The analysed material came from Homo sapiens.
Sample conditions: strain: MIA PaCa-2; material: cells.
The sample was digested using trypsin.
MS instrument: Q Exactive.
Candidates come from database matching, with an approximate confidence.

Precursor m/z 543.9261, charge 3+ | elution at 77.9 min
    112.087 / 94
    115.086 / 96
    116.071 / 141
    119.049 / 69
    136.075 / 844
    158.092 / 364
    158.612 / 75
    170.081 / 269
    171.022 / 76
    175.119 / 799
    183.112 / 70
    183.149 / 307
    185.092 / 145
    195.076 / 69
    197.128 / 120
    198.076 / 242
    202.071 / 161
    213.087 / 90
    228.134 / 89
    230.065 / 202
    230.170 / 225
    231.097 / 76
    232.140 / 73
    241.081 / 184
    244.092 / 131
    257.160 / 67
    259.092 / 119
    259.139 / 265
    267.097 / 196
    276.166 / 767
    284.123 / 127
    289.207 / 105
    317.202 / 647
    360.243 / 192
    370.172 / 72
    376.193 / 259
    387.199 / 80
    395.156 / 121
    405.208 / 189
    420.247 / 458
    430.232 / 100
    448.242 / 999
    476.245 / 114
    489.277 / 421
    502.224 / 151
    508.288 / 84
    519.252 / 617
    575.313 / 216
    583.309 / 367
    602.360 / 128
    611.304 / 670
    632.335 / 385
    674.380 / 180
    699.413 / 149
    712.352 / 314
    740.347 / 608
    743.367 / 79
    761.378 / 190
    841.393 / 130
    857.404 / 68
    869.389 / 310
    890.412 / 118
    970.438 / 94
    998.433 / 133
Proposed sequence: [+229.1629]-SMYEEEINETR - very strong
PTMs: a TMT 6/10/11-plex tag on the N-terminus | Chemical formula: C65[13C]4H109N16[15N]O26S | Calculated mass: 1628.7555 Da | Precursor error: +0.6 ppm | Explained intensity: 71% | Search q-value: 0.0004 | Organism: Homo sapiens | Measured neutral mass: 1628.756 Da | Residues the ladder does not order: none
Peaks accounted for: y(1) at 175.119, y(2) at 276.166, y(3) at 405.208, y(4) at 519.252, y(5) at 632.335, y(6) at 761.378, y(7) at 890.412, b(1) at 317.202, b(2) at 448.242, b(3) at 611.304, b(4) at 740.347, b(5) at 869.389, b(6) at 998.433, y(1)-NH3 at 158.092, y(2)-NH3 at 259.139, y(3)-H2O at 387.199, y(4)-NH3 at 502.224, y(6)-H2O at 743.367, b(2)-H2O at 430.232, a(1) at 289.207, a(2) at 420.247, a(3) at 583.309, a(4) at 712.352, a(5) at 841.393, a(6) at 970.438, internal ET-H2O at 213.087, internal IN at 228.134, internal ET at 231.097, internal EE-H2O at 241.081, internal NE at 244.092, internal EE at 259.092, immonium R-NH3 at 112.087, immonium Y at 136.075, cleaved tag at 230.170